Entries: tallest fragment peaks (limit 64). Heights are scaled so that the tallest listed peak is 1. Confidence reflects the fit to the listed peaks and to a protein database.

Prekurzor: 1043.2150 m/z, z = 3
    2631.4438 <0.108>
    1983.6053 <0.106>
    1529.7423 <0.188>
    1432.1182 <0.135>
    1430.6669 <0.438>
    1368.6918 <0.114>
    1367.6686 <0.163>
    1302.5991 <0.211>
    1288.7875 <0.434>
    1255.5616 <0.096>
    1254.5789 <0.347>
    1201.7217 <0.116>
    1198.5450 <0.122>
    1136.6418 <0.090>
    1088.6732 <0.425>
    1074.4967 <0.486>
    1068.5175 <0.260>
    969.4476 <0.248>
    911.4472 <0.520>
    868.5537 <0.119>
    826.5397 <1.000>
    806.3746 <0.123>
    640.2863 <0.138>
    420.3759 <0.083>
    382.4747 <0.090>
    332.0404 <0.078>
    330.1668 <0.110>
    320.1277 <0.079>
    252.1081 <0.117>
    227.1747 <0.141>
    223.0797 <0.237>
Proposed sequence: no confident match

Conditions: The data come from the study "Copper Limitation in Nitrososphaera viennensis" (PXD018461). Taxon: Nitrososphaera viennensis EN76. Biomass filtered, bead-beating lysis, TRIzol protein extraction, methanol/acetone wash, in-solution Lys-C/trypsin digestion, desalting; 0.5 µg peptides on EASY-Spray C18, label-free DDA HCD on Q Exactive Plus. Enzyme used for proteolysis: trypsin. Acquired on Q Exactive Plus. These are deconvoluted peaks, so an ion of higher charge, the precursor included, can appear at its 1+ m/z.